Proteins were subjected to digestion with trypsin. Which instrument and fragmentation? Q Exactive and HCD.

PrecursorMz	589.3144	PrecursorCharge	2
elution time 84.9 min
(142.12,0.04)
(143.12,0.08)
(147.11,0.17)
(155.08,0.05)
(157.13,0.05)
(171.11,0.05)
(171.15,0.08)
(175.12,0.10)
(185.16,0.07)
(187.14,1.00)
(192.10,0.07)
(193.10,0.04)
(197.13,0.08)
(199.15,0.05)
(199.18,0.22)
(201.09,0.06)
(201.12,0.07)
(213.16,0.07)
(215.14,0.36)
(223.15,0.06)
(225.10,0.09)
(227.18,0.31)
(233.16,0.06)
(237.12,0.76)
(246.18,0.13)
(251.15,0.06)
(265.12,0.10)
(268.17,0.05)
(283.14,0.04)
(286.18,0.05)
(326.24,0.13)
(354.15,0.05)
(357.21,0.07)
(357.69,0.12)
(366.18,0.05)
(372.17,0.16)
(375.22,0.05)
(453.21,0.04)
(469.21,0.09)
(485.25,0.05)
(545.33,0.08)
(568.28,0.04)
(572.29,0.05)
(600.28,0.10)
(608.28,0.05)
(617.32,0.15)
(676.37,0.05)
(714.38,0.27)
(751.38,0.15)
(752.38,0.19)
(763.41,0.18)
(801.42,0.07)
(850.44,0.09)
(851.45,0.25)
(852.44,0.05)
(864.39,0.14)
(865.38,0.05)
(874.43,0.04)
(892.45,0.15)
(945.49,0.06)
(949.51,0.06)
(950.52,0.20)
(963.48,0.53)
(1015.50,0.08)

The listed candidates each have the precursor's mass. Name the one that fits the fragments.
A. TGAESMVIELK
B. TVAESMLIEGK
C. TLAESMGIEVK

C. Ion matches (b and y): 1 for A, 2 for B and 10 for C.

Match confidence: 90%
Annotation:
- y1, 147.11
- y2, 246.18
- y3, 375.22
- y5, 545.33
- y6, 676.37
- y7, 763.41
- y8, 892.45
- y9, 963.48
- b2, 215.14
- b3, 286.18
- y3-H2O, 357.21
- y8-H2O, 874.43
- b2-H2O, 197.13
- b3-H2O, 268.17
- a2, 187.14